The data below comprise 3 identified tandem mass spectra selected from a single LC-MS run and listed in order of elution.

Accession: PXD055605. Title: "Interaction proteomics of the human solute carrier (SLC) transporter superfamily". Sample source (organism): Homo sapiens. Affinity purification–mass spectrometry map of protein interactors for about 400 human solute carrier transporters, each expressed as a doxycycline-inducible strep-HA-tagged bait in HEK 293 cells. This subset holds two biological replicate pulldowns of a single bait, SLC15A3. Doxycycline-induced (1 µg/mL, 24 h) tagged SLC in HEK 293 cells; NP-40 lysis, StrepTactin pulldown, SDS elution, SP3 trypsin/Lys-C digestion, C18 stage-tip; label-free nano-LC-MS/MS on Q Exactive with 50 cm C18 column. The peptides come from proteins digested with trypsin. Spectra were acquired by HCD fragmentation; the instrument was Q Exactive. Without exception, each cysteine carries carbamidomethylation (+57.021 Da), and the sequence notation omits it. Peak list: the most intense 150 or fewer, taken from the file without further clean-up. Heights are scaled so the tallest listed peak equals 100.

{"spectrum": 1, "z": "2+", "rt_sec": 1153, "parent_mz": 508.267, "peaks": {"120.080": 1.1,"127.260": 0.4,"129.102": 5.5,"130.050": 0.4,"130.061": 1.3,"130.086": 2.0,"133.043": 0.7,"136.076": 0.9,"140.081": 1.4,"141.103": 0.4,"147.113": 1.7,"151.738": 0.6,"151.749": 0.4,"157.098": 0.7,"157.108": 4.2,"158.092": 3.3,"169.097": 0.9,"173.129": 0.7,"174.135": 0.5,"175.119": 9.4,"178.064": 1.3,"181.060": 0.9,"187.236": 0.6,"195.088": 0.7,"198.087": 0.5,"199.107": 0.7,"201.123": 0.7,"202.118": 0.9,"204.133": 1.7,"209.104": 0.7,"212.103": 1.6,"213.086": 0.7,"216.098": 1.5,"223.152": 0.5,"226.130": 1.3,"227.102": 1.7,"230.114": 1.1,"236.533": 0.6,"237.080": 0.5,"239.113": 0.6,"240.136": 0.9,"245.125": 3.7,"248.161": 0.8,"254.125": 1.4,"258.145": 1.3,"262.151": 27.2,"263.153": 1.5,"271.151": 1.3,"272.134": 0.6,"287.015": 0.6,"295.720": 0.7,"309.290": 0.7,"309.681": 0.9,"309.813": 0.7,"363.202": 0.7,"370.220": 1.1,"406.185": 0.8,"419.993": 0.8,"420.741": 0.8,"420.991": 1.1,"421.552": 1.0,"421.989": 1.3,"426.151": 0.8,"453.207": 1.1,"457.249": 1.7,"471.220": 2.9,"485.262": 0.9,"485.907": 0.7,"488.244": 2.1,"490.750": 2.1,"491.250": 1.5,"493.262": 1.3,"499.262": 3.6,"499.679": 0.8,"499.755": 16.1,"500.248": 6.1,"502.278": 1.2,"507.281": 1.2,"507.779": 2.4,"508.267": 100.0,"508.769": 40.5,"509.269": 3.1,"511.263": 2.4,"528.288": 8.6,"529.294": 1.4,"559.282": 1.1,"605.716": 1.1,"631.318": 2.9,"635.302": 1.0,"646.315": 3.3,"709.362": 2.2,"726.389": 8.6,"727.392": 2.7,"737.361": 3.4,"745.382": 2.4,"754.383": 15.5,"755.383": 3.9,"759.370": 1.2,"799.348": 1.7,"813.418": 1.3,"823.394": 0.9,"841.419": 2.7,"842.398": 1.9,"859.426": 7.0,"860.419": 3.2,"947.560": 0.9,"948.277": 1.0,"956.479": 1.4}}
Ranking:
  RNVSAPESR (99%)
Formula: C40H70N16O15 | Monoisotopic mass: 1014.5207 Da | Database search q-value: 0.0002 | From protein: Large ribosomal subunit protein mL44 (MRPL44, Q9H9J2) | Precursor neutral mass: 1014.519 Da | Residues whose order the peaks leave open: P6-E7
Assigned peaks: 508.267: p²⁺ | 508.769: p²⁺ iso1 | 262.151: y2 | 499.755: p-NH3²⁺ | 754.383: b7 | 175.119: y1 | 726.389: a7 | 528.288: b5 | 859.426: y8 | 157.108: y1-H2O | 755.383: b7 iso1 | 245.125: y2-NH3 | 499.262: p-H2O²⁺ | 737.361: b7-NH3 | 646.315: y6 | 158.092: y1-NH3 | 509.269: p²⁺ iso2 | 471.220: y4-NH3 | 841.419: b8 | 727.392: a7 iso1 | 745.382: y7 | 511.263: b5-NH3 | 488.244: y4 | 842.398: y8-NH3 | 227.102: internal PE | 457.249: b4 | 263.153: y2 iso1 | 529.294: b5 iso1 | 254.125: b2-NH3 | 258.145: internal VSA | 813.418: a8 | 271.151: b2 | 370.220: b3 | 559.282: y5 | 240.136: internal VSA-H2O | 169.097: internal AP | 199.107: internal PE-CO | 141.103: internal AP-CO

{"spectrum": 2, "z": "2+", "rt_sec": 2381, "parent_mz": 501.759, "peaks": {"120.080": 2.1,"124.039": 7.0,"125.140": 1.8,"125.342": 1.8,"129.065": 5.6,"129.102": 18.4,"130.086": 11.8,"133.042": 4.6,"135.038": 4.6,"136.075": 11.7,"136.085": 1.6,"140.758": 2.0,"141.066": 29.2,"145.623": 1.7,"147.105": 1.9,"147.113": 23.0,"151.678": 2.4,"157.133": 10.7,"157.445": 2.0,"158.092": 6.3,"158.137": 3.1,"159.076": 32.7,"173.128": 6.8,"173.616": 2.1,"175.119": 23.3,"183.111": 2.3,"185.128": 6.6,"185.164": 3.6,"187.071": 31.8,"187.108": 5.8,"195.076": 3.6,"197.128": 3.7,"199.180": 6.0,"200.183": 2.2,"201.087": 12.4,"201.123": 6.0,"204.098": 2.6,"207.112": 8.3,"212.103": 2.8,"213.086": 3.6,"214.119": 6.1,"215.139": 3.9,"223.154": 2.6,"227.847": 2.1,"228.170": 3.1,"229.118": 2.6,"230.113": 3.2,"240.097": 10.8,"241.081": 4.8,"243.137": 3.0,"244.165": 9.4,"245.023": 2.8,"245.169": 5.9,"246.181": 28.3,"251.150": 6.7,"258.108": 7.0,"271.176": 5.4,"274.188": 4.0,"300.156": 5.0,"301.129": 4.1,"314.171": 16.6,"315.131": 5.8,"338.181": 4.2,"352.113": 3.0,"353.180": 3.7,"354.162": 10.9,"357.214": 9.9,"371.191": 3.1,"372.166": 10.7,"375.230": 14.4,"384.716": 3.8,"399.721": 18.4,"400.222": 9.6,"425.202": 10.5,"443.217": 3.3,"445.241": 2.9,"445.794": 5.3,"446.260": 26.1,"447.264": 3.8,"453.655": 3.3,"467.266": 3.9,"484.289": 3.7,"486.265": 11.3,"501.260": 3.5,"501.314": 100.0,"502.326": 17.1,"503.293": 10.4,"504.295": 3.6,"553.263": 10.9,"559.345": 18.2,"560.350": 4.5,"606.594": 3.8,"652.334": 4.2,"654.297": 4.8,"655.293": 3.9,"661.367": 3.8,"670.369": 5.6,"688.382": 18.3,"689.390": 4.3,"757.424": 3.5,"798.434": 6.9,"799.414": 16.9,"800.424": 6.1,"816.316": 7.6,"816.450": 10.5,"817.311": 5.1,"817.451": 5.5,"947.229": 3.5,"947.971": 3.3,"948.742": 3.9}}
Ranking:
  GEQELAEVK (99%)
Formula: C42H71N11O17 | Monoisotopic mass: 1001.5029 Da | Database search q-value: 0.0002 | From protein: Neutral amino acid transporter A (SLC1A4, P43007) | Precursor neutral mass: 1001.503 Da | Residues whose order the peaks leave open: G1-E2, A6-E7
Assigned peaks: 159.076: a2 | 187.071: b2 | 246.181: y2 | 446.260: y4 | 147.113: y1 | 399.721: y7-H2O²⁺ | 129.102: y1-H2O | 688.382: y6 | 559.345: y5 | 799.414: y7-NH3 | 314.171: internal ELA | 130.086: y1-NH3 | 816.450: y7 | 357.214: y3-H2O | 400.222: y7-H2O²⁺ iso1 | 798.434: y7-H2O | 800.424: y7-NH3 iso1 | 315.131: b3 | 817.451: y7 iso1 | 300.156: internal AEV | 560.350: y5 iso1 | 689.390: y6 iso1 | 447.264: y4 iso1 | 353.180: internal QEL-H2O | 443.217: internal ELAE | 371.191: internal QEL | 228.170: y2-H2O

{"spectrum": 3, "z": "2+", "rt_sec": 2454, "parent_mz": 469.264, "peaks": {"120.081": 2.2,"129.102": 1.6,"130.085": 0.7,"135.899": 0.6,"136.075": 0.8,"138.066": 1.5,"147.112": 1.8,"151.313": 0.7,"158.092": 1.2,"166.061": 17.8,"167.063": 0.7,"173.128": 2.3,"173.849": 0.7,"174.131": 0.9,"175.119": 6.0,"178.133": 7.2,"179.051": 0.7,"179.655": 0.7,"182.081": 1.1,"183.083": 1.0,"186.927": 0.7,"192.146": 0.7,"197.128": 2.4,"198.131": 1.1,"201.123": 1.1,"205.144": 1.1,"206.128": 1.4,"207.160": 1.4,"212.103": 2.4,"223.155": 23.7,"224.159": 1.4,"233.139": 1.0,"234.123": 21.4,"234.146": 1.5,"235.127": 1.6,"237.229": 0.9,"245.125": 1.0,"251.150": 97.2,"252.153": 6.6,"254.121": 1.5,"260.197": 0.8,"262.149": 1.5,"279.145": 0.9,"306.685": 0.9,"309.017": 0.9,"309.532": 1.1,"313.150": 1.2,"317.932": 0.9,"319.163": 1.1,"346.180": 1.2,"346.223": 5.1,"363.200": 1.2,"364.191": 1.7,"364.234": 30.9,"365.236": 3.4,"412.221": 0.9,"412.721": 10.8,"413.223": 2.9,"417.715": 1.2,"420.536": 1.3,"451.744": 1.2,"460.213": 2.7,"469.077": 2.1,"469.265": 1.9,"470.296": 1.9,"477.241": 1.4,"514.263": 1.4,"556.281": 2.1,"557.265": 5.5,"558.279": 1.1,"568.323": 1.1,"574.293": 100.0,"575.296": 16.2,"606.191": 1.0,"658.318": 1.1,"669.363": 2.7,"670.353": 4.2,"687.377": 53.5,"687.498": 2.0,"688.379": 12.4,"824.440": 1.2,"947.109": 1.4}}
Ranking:
  LHLPNTSR (99%)
Formula: C40H68N14O12 | Monoisotopic mass: 936.5141 Da | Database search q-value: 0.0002 | From protein: Limb region 1 protein homolog (LMBR1, Q8WVP7) | Precursor neutral mass: 936.513 Da | Residues whose order the peaks leave open: none
Assigned peaks: 574.293: y5 | 251.150: b2 | 687.377: y6 | 364.234: b3 | 223.155: a2 | 575.296: y5 iso1 | 688.379: y6 iso1 | 412.721: y7²⁺ | 252.153: b2 iso1 | 175.119: y1 | 557.265: y5-NH3 | 346.223: b3-H2O | 670.353: y6-NH3 | 365.236: b3 iso1 | 413.223: y7²⁺ iso1 | 669.363: y6-H2O | 460.213: y4-NH3 | 212.103: internal PN | 556.281: y5-H2O | 469.265: p²⁺ | 262.149: y2 | 477.241: y4 | 224.159: a2 iso1 | 363.200: y3 | 313.150: internal PNT | 824.440: y7 | 158.092: y1-NH3 | 233.139: b2-H2O | 245.125: y2-NH3